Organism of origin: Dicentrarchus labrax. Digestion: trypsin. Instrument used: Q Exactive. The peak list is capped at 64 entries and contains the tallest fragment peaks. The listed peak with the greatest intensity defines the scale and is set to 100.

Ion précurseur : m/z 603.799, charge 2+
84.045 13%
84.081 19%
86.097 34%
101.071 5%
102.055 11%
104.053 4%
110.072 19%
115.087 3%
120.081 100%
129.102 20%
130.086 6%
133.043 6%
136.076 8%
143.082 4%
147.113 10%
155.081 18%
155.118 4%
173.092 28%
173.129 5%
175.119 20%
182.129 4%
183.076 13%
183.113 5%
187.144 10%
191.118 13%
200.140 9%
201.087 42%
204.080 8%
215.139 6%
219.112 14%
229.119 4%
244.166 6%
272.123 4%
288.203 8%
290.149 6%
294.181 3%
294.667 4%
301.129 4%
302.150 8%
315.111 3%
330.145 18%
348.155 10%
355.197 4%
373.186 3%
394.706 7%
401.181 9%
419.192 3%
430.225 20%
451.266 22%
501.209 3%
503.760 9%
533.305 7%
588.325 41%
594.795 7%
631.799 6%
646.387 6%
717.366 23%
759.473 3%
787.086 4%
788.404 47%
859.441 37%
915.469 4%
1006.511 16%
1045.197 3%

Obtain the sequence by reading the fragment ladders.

Since the precursor at m/z 603.799 has charge 2+, its neutral mass is 1205.583 Da.

Reading from the C-terminal end, the y series starts at water plus a proton (19.018):
y1 175.119: +156.101 = R
y2 288.203: +113.084 = L/I
y3 451.266: +163.063 = Y
y4 588.325: +137.059 = H
y5 717.366: +129.041 = E
y6 788.404: +71.038 = A
y7 859.441: +71.037 = A
y8 1006.511: +147.070 = F
Gap between the last y ion and the whole peptide (MH+): 200.08 = a gap (could be A + E, in either order)

b series, reading in from the N-terminus, initial value a proton (1.007):
b2 201.087: +200.080 = a gap (could be A + E, in either order)
b3 348.155: +147.068 = F
b4 419.192: +71.037 = A

Together the steps give (200.080 Da)FAAEHYLR, with each open stretch written as its mass. Read L as L or I.

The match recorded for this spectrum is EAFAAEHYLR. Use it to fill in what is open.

200.080: EA, 200.080 by calculation
Total: 1205.583 Da calculated, 1205.583 Da from the precursor.

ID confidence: secure
Fragment matches: 175.119 y1, 288.203 y2, 451.266 y3, 588.325 y4, 717.366 y5, 788.404 y6, 394.706 y6^2, 859.441 y7, 430.225 y7^2, 1006.511 y8, 503.760 y8^2, 201.087 b2, 348.155 b3, 419.192 b4, 183.076 b2-H2O, 330.145 b3-H2O, 401.181 b4-H2O, 102.055 a1, 173.092 a2, 594.795 precursor-H2O^2, 115.087 AA-CO internal, 143.082 AA internal, 191.118 AF-CO internal, 219.112 AF internal, 272.123 AAE internal, 290.149 AFA internal, 301.129 HY internal, 501.209 AEHY internal, 84.045 immonium E-H2O, 86.097 immonium L/I, 110.072 immonium H, 120.081 immonium F, 136.076 immonium Y